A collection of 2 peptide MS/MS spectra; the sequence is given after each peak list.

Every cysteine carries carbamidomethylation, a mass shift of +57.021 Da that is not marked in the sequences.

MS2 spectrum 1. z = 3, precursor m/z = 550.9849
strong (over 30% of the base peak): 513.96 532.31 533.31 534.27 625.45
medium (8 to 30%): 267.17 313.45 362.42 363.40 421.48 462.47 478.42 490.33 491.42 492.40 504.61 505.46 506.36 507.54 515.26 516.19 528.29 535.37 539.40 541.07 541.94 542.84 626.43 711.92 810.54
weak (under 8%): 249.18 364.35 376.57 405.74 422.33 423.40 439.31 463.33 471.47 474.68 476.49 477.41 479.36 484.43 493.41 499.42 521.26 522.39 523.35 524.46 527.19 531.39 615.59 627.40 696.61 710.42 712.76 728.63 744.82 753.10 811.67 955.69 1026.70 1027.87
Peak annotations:
mz,ion
471.47,y4
625.45,y6
313.45,y6++
810.54,y8
405.74,y8++
462.47,y9++
711.92,y14++
728.63,b7
421.48,b8++
955.69,b9
478.42,b9++
1026.70,b10
513.96,b10++
753.10,b15++
710.42,b7-H2O
528.29,y5 or b5
626.43,y6 M+1
811.67,y8 M+1
Best hit: VESVLSLLNAPGPNLK
Match confidence: 0.99
PTMs: none; Error: -1.4 ppm; Protein's organism: Homo sapiens; Precursor neutral mass: 1649.933 Da

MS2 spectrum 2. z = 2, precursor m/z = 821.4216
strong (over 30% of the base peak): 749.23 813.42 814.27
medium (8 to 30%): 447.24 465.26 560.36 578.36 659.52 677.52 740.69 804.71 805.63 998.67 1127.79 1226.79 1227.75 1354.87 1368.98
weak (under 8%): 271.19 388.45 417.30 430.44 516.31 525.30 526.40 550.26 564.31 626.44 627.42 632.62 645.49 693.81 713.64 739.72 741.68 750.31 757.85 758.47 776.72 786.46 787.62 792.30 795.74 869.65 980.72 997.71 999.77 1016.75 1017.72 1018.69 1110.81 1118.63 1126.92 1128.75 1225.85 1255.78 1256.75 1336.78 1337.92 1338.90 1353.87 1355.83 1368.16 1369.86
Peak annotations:
mz,ion
388.45,y3
525.30,y4
626.44,y5
997.71,y8
1353.87,y11
677.52,y11++
417.30,b3
516.31,b4
645.49,b5
1336.78,y11-NH3
271.19,b2-H2O
627.42,b5-H2O
1337.92,y11-NH3 M+1
Best hit: CKQVEEELTHLQK
Match confidence: 0.90
PTMs: only the fixed ones; Error: +5.7 ppm; Protein's organism: Homo sapiens; Precursor neutral mass: 1640.829 Da

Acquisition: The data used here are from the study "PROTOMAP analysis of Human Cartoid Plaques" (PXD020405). Sample species: Homo sapiens. Sample conditions: material: carotid atherosclerotic plaque tissue; clinical group: carotid atherosclerosis; method: SDS-PAGE in-gel tryptic digest, label-free LC-MS/MS; fraction: gel band 14. The sample was digested using trypsin. The data were collected using CID fragmentation. Fragment tolerance: 0.5 m/z.